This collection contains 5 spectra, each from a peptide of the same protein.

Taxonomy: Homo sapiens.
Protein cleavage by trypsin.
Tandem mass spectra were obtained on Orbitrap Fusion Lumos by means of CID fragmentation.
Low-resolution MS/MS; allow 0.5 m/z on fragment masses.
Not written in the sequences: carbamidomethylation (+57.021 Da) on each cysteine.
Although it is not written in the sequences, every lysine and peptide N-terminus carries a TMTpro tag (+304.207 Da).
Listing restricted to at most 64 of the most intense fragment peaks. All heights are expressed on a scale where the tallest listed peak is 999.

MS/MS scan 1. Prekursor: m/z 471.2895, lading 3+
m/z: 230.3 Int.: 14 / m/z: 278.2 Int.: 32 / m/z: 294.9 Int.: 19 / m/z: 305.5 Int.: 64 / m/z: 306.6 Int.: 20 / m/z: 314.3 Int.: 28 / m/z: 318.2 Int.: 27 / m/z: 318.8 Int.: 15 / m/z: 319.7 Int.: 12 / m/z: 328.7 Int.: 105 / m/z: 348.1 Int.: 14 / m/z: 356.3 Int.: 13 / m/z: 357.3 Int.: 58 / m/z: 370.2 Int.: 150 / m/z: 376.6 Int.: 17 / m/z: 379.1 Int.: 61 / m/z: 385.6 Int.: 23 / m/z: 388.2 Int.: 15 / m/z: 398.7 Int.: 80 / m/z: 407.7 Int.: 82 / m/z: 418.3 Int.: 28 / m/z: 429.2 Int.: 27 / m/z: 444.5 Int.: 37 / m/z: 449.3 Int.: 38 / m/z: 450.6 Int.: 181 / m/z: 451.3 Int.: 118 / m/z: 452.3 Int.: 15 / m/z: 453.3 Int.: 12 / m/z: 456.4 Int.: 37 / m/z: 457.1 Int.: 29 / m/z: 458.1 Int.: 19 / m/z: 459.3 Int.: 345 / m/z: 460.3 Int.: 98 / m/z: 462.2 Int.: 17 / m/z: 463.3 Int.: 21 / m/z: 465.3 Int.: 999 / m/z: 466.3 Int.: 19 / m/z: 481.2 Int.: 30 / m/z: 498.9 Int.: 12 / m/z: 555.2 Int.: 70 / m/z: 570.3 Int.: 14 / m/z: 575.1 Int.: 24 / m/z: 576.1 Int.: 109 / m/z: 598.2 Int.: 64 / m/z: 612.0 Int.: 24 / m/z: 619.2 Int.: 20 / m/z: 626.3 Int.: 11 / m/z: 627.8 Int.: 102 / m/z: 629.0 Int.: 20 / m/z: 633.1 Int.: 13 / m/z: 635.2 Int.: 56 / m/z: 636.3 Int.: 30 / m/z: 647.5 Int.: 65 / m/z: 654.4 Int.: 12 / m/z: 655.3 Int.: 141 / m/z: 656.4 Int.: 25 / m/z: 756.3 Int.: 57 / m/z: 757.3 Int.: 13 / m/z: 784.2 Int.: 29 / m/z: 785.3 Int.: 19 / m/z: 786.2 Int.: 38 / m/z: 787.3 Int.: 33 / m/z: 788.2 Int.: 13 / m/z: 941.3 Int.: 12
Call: IHTTGFK
Confidence: very strong
Fragment ions:
- 278.2: b2(2+)
- 328.7: b3(2+)
- 398.7: b5-H2O(2+)
- 407.7: b5(2+)
- 418.3: b1
- 429.2: y5(2+)
- 451.3: y1
- 452.3: y1 isotope
- 465.3: prec-H2O(3+)
- 481.2: b6(2+)
- 555.2: b2
- 598.2: y2
- 655.3: y3
- 756.3: y4

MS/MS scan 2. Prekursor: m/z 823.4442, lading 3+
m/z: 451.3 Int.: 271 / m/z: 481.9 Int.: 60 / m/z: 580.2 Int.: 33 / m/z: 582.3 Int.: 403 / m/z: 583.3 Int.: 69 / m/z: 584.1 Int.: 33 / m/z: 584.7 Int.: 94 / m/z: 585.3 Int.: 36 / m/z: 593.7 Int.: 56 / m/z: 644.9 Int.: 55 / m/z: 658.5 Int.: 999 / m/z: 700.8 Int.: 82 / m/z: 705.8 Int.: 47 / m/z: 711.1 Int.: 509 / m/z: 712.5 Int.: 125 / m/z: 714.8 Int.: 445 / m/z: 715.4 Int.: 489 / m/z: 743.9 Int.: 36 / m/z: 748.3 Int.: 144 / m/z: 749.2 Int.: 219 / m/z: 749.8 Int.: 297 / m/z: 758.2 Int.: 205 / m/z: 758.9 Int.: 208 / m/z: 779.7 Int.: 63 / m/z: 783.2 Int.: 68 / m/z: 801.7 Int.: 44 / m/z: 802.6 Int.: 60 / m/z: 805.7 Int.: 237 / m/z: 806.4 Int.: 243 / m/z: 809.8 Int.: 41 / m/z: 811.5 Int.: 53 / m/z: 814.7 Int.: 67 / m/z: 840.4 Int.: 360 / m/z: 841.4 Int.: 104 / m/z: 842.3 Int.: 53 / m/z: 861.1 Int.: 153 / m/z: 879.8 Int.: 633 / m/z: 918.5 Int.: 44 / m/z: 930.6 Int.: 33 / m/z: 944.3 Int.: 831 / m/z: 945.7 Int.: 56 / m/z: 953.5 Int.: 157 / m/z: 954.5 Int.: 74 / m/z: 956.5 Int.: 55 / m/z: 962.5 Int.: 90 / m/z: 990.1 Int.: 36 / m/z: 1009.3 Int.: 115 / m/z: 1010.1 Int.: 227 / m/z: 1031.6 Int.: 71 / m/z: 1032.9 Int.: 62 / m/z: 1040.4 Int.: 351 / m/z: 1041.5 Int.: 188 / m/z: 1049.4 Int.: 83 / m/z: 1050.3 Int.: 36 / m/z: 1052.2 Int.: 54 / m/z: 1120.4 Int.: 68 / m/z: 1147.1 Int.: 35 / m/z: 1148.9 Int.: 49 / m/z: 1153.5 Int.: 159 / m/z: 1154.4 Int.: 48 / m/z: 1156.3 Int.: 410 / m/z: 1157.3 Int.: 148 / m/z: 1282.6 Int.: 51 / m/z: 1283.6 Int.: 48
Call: IQSDLTSHEISLEEMK
Confidence: very strong
Fragment ions:
- 451.3: y1
- 582.3: y2
- 583.3: y2 isotope
- 584.7: b8-H2O(2+)
- 593.7: b8(2+)
- 658.5: b9(2+)
- 705.8: b10-H2O(2+)
- 714.8: b10(2+)
- 748.3: b4
- 749.8: b11-NH3(2+) or b11-H2O(2+)
- 758.2: b11(2+)
- 806.4: b12-NH3(2+) or b12-H2O(2+)
- 840.4: y4
- 841.4: y4 isotope
- 861.1: y12(2+)
- 879.8: b13(2+)
- 918.5: y13(2+)
- 944.3: b14(2+)
- 953.5: y5
- 954.5: y5 isotope
- 962.5: b6
- 1009.3: b15(2+)
- 1040.4: y6
- 1041.5: y6 isotope
- 1049.4: b7
- 1050.3: b7 isotope
- 1153.5: y7
- 1154.4: y7 isotope
- 1282.6: y8
- 1283.6: y8 isotope

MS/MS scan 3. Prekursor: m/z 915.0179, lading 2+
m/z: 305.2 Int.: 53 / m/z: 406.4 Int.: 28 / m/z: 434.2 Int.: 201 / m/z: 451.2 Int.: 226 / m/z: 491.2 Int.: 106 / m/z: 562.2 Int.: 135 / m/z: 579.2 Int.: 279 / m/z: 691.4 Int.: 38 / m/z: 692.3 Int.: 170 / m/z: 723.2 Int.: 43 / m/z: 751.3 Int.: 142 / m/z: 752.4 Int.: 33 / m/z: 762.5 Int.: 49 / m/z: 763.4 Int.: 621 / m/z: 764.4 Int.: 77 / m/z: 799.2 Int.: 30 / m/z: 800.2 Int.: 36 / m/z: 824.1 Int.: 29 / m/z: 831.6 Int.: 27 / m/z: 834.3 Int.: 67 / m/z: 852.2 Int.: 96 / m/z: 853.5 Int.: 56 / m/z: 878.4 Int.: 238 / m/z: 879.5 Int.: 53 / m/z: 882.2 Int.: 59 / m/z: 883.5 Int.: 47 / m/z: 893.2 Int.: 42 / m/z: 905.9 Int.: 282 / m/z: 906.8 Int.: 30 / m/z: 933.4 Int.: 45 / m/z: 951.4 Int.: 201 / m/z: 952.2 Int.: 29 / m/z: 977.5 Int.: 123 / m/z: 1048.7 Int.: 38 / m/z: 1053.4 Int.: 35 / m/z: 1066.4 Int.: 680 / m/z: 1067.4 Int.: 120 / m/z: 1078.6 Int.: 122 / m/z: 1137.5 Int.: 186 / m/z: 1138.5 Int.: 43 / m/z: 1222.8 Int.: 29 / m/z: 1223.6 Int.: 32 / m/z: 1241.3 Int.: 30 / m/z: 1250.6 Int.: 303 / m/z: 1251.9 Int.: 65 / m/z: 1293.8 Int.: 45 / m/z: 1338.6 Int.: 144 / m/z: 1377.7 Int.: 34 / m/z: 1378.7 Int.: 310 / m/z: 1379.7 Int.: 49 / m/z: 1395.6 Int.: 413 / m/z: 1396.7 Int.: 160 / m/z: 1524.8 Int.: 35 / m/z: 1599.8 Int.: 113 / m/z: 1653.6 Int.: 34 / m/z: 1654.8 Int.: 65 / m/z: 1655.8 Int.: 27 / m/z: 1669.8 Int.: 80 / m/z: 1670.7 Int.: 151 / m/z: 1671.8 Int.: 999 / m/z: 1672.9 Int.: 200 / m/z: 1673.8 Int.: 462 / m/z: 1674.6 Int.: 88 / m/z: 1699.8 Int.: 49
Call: EGPYTVDAIQK
Confidence: very strong
Fragment ions:
- 434.2: b1 or y1-NH3
- 451.2: y1
- 491.2: b2
- 562.2: y2-NH3
- 579.2: y2
- 692.3: y3
- 723.2: a4
- 751.3: b4
- 752.4: b4 isotope
- 763.4: y4
- 764.4: y4 isotope
- 834.3: b5-H2O
- 852.2: b5
- 878.4: y5
- 879.5: y5 isotope
- 905.9: prec-H2O(2+)
- 933.4: b6-H2O
- 951.4: b6
- 977.5: y6
- 1066.4: b7
- 1067.4: b7 isotope
- 1078.6: y7
- 1137.5: b8
- 1138.5: b8 isotope
- 1223.6: y8-H2O
- 1250.6: b9
- 1338.6: y9
- 1377.7: y10-H2O
- 1378.7: b10
- 1379.7: b10 isotope
- 1395.6: y10
- 1396.7: y10 isotope

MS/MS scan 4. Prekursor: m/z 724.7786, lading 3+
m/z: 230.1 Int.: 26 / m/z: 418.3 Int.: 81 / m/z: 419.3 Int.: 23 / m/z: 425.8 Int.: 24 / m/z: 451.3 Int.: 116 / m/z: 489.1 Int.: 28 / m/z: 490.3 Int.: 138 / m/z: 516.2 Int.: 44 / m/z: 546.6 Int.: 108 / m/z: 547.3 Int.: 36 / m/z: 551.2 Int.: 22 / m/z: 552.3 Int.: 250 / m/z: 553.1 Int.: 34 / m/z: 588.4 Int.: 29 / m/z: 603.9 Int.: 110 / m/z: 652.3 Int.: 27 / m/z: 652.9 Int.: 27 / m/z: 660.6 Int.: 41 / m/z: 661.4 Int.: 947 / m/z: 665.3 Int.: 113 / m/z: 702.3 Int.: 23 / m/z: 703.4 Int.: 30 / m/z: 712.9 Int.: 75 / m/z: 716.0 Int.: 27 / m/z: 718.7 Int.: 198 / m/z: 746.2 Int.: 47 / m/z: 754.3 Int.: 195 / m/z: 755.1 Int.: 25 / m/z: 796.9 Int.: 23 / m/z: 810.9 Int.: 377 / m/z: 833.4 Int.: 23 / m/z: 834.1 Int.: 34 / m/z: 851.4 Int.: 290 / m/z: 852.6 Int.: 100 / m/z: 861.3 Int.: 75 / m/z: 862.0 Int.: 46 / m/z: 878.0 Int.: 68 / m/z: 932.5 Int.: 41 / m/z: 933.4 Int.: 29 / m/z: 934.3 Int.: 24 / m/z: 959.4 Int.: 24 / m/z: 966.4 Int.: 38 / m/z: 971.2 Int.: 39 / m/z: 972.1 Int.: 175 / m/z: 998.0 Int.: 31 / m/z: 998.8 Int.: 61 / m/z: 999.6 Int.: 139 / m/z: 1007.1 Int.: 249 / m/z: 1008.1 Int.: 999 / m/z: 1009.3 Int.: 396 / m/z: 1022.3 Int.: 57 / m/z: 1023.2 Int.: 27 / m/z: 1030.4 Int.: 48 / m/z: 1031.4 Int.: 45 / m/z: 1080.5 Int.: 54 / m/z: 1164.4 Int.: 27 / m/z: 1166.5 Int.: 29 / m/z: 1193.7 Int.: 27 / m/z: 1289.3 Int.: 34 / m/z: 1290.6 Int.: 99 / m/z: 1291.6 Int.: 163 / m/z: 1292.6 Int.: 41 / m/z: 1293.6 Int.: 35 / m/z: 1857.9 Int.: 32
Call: LKELNDWLTK
Confidence: strong
Could also be: LEKLNDWLTK [very weak]
Fragment ions (best match):
- 418.3: b1
- 419.3: b1 isotope
- 425.8: b2(2+)
- 451.3: y1
- 490.3: b3(2+)
- 546.6: b4(2+)
- 552.3: y2
- 588.4: y7-H2O(2+)
- 603.9: b5(2+)
- 661.4: b6(2+)
- 665.3: y3
- 718.7: prec-H2O(3+)
- 754.3: b7(2+)
- 810.9: b8(2+)
- 851.4: y4
- 852.6: y4 isotope
- 862.0: b9(2+)
- 878.0: y9(2+)
- 966.4: y5
- 1080.5: y6
- 1193.7: y7

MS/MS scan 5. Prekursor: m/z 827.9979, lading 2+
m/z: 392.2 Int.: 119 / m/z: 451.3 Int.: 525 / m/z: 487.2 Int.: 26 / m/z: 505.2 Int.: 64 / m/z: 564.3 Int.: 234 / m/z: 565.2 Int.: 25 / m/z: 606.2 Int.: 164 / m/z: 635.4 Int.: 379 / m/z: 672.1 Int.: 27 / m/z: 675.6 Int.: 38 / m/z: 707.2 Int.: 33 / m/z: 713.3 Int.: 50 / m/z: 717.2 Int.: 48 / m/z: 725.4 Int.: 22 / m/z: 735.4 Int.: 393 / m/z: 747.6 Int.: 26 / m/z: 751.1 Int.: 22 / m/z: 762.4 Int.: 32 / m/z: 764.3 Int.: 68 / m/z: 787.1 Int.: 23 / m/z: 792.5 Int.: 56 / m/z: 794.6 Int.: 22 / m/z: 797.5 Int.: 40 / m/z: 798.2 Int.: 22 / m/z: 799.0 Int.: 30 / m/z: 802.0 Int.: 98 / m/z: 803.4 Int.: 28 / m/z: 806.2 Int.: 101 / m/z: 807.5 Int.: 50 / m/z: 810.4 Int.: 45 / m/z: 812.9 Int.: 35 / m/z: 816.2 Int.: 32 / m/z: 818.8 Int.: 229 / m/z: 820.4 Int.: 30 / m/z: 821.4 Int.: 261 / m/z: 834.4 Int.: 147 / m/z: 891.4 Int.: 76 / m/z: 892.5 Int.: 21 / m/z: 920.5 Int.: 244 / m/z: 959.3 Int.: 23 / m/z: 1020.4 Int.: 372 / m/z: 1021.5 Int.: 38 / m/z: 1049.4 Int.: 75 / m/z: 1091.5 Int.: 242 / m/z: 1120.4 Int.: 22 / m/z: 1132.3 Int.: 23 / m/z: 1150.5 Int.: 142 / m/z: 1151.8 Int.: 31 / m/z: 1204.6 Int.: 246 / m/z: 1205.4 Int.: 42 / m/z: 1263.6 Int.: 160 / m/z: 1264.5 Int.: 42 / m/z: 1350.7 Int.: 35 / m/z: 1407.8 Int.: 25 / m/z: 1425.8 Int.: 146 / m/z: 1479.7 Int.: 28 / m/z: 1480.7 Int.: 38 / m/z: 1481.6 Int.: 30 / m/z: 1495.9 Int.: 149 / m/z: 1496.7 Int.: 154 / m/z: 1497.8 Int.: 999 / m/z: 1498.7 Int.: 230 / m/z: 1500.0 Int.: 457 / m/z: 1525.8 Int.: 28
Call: SITEVGEALK
Confidence: very strong
Fragment ions:
- 392.2: b1
- 451.3: y1
- 487.2: b2-H2O
- 505.2: b2
- 564.3: y2
- 565.2: y2 isotope
- 606.2: b3
- 635.4: y3
- 707.2: a4
- 735.4: b4
- 764.3: y4
- 803.4: y5-H2O
- 818.8: prec-H2O(2+)
- 821.4: y5
- 834.4: b5
- 891.4: b6
- 892.5: b6 isotope
- 920.5: y6
- 1020.4: b7
- 1021.5: b7 isotope
- 1049.4: y7
- 1091.5: b8
- 1150.5: y8
- 1204.6: b9
- 1263.6: y9
- 1264.5: y9 isotope

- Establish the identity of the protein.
  Dystrophin (DMD, P11532).